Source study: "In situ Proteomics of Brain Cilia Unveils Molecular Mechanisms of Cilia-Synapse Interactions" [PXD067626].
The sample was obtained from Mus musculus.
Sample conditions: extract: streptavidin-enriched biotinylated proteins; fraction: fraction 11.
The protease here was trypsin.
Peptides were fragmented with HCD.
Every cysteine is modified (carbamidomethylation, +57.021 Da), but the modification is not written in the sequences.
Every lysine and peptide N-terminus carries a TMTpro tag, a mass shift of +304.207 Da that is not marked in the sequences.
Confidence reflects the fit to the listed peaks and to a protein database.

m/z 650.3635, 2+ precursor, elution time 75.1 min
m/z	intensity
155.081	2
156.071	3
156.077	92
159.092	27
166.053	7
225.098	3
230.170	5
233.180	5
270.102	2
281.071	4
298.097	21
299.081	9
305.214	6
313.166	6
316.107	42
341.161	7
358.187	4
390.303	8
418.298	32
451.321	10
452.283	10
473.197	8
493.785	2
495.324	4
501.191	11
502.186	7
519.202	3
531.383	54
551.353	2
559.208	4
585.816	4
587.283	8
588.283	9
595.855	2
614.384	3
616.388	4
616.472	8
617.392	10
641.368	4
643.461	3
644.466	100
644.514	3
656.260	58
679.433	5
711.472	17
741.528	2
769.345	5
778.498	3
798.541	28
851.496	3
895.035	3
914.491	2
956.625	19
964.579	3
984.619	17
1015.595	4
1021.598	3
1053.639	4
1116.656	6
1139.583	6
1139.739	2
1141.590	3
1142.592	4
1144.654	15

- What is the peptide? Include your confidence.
  LLLPGWCH
How sure: 0.99
Other possibilities: n/a

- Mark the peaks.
  int. PG = 155.08 | y1 = 156.08 | imm(W) = 159.09 | y2-18 = 298.10 | intact tag = 305.21 | y2 = 316.11 | int. PGW = 341.16 | a1 = 390.30 | b1 = 418.30 | int. PGWC = 501.19 | y3 = 502.19 | b2 = 531.38 | y4 = 559.21 | a3 = 616.47 | b3 = 644.47 | y5 = 656.26 | y6 = 769.35 | b5 = 798.54 | a6 = 956.63 | b6 = 984.62 | a7 = 1116.66 | b7 = 1144.65

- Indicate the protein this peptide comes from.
  Neurochondrin (Ncdn, Q9Z0E0), residues 463 to 470.

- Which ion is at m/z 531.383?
  What appears at m/z 531.383 is b2, namely the first 2 residues (LL), charge 1+.